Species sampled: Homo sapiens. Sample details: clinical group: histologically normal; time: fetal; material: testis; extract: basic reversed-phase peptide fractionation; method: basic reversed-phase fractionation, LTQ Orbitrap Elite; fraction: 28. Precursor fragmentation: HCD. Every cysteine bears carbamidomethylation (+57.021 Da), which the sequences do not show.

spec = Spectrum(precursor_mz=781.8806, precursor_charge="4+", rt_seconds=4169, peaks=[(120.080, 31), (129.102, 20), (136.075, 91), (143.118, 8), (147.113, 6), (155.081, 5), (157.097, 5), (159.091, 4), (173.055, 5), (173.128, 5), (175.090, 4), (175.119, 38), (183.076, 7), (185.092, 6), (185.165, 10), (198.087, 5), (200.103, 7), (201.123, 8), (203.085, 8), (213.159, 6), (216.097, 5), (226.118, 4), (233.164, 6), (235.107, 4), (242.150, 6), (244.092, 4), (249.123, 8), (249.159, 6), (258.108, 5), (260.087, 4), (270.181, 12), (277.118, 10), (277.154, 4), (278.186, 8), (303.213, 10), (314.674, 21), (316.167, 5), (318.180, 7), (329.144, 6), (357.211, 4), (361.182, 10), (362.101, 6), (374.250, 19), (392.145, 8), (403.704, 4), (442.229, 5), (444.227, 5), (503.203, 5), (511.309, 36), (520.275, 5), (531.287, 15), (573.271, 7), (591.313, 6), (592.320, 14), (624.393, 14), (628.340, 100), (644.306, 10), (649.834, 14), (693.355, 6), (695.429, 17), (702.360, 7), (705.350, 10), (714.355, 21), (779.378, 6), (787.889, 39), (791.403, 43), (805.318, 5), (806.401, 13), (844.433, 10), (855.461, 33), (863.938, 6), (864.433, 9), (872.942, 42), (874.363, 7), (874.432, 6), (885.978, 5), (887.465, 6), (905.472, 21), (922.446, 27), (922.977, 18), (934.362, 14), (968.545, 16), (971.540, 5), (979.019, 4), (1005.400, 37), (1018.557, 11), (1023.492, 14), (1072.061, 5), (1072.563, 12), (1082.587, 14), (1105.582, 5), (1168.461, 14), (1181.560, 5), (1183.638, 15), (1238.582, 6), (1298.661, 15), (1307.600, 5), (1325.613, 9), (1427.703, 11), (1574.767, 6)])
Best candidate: MALQ[+0.9840]EACEAYLVGLFEDTNLCAIHAKR
Confidence: 70%
Not ruled out: MALQEACEAYLVGLFEDTNLCAIHAKR with an M+1 precursor (prob. 30%)
A deamidated peptide is hard to tell from a heavier isotope of the unmodified one.
Taxon: Homo sapiens | Observed mass: 3123.493 Da
Matched peaks, taking the likeliest candidate: 120.08 immonium F | 129.10 int(VG-CO) | 136.08 immonium Y | 157.10 int(VG) | 175.09 a2 | 175.12 y1 | 185.17 int(LV-CO) | 198.09 int(TN-H2O) | 203.09 b2 | 213.16 int(LV) | 216.10 int(TN) | 235.11 int(AY) | 249.12 int(FE-CO) | 249.16 int(YL-CO) | 270.18 int(LVG) | 277.12 int(FE) | 277.15 int(YL) | 303.21 y2 | 316.17 b3 | 318.18 int(GLF) | 374.25 y3 | 392.15 int(FED) | 511.31 y4 | 592.32 y10^2+ | 624.39 y5 | 649.83 y11^2+ | 695.43 y6 | 705.35 y12-H2O^2+ | 714.36 y12^2+ | 779.38 y13-NH3^2+ | 787.89 y13^2+ | 805.32 b7 | 844.43 y14^2+ | 855.46 y7 | 863.94 y15-H2O^2+ | 864.43 y15-NH3^2+ | 872.94 y15^2+ | 934.36 b8 | 968.55 y8 | 979.02 y17^2+ | 1005.40 b9 | 1082.59 y9 | 1168.46 b10 | 1183.64 y10 | 1298.66 y11 | 1427.70 y12 | 1574.77 y13